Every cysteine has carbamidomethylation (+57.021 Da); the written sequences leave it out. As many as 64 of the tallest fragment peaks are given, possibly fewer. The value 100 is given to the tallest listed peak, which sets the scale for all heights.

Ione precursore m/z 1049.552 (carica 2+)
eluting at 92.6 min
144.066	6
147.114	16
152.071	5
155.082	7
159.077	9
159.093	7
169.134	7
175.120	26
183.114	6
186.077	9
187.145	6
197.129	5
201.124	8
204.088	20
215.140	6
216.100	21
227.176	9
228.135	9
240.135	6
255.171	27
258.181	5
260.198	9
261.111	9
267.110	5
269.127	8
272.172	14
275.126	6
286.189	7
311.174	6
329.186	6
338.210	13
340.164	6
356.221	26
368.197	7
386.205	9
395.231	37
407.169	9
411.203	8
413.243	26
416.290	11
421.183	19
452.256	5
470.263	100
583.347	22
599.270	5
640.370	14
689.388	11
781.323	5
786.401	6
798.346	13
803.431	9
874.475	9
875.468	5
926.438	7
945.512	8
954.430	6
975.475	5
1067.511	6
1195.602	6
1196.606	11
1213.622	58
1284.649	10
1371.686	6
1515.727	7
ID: (fo)-LITGGLGSSAPGNAANGTDGVLK
Confidence: strong
Next best: -
Modified residues: formylation on the N-terminus; Monoisotopic mass: 2097.0702 Da; Share of listed intensity explained: 68%; Bonds covered: 16 of 22; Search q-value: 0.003; Source protein: S-layer protein (KsCSTR_09970, A0A6G7GLF5); Protein positions: 139-161; Neutral mass: 2097.089 Da; Residues the ladder does not order: L1-I2, P11-N13, G17-D19, G20-V21
Labelled peaks: 147.114 -> y1+, 155.082 -> internal-PG, 159.077 -> internal-TG, 187.145 -> internal-IT-CO, 197.129 -> internal-IT-H2O, 215.140 -> internal-IT, 216.100 -> internal-TGG, 227.176 -> a2+, 228.135 -> internal-GGL, 255.171 -> b2+, 260.198 -> y2+, 269.127 -> internal-PGN, 329.186 -> internal-ITGG, 338.210 -> b3-H2O+, 340.164 -> internal-APGN, 356.221 -> b3+, 395.231 -> b4-H2O+, 411.203 -> internal-PGNAA, 413.243 -> b4+, 416.290 -> y4+, 452.256 -> b5-H2O+, 470.263 -> b5+, 583.347 -> b6+, 640.370 -> b7+, 689.388 -> y7+, 786.401 -> y8-NH3+, 803.431 -> y8+, 874.475 -> y9+, 945.512 -> y10+, 1195.602 -> y13-H2O+, 1196.606 -> y13-NH3+, 1213.622 -> y13+, 1284.649 -> y14+, 1371.686 -> y15+

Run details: The study's record names Candidatus Kuenenia stuttgartensis and Candidatus Brocadia sapporoensis. Sample details: material: enrichment culture biomass. Digestion of the proteins employed trypsin. MS instrument: Q Exactive | fragmentation: HCD.